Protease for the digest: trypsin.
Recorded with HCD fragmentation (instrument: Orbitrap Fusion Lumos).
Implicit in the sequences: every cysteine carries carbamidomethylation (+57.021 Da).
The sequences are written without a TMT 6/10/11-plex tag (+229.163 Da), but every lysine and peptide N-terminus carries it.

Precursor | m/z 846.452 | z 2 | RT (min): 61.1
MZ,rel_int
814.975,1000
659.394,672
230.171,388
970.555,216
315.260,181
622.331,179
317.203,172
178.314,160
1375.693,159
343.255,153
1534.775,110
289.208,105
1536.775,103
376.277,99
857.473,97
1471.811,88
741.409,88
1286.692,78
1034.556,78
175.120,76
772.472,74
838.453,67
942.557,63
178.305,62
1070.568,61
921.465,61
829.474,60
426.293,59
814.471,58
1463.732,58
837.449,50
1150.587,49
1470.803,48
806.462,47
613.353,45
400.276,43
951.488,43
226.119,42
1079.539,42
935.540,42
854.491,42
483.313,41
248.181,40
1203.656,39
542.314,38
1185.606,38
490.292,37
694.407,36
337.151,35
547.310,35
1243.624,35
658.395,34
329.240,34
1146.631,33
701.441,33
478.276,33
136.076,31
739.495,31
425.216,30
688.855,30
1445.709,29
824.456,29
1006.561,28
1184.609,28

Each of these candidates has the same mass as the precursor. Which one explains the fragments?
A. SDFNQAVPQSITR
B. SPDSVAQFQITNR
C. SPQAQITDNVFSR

Chosen: C (SPQAQITDNVFSR). Ion matches (b and y): 3 for A, 3 for B and 13 for C.

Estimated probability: 99%
Assigned peaks: 175.120 [y(1)], 622.331 [y(5)], 951.488 [y(8)], 1079.539 [y(9)], 1150.587 [y(10)], 1375.693 [y(12)], 317.203 [b(1)], 542.314 [b(3)], 613.353 [b(4)], 741.409 [b(5)], 854.491 [b(6)], 1070.568 [b(8)], 1184.609 [b(9)], 289.208 [a(1)], 837.449 [prec-H2O^2], 230.171 [tag ion], 1185.606 [b(9) M+1]
Further peaks fit a co-eluting peptide: IM[+15.9949]GPNYIPGEK [z=2] - 376.277 [y(1)], 490.292 [b(2)], 547.310 [b(3)], 659.394 [y(4)], 772.472 [y(5)], 921.465 [b(6)], 935.540 [y(6)], 1034.556 [b(7)], 1146.631 [y(8)], 1203.656 [y(9)]